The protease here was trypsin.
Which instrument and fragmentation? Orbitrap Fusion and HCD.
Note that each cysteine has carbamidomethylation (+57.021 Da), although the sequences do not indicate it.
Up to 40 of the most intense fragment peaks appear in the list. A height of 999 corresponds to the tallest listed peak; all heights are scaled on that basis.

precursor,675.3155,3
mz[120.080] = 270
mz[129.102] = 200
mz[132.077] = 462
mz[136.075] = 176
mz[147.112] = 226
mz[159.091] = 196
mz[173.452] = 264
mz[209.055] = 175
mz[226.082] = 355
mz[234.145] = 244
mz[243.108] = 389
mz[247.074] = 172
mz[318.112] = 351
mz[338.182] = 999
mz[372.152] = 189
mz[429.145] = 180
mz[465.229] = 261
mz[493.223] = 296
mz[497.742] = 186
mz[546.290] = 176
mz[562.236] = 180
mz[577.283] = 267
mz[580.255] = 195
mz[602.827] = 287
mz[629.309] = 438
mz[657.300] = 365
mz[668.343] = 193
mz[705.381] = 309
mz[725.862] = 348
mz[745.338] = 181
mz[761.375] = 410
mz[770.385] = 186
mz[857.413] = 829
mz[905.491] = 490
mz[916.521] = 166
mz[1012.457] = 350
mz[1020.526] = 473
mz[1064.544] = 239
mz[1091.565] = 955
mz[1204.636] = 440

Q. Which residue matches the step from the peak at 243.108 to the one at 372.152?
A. The residue matching the gap of 129.044 is glutamate (E), residue mass 129.043.

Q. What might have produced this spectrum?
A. NQEMADMIADSLKDDLSK [99%]

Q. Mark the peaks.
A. [(129.102, "y1-H2O"), (147.112, "y1"), (226.082, "b2-NH3"), (234.145, "y2"), (243.108, "b2"), (247.074, "int(DM)"), (318.112, "int(MAD)"), (372.152, "b3"), (546.290, "y10++"), (577.283, "y5"), (602.827, "y11++"), (668.343, "y12++"), (705.381, "y6"), (725.862, "y13++"), (761.375, "y14++"), (905.491, "y8"), (1020.526, "y9"), (1091.565, "y10"), (1204.636, "y11")]

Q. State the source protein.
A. Lipid droplet-associated hydrolase (LDAH, Q9H6V9), residues 307 to 324.

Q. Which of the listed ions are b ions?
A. b2 and b3.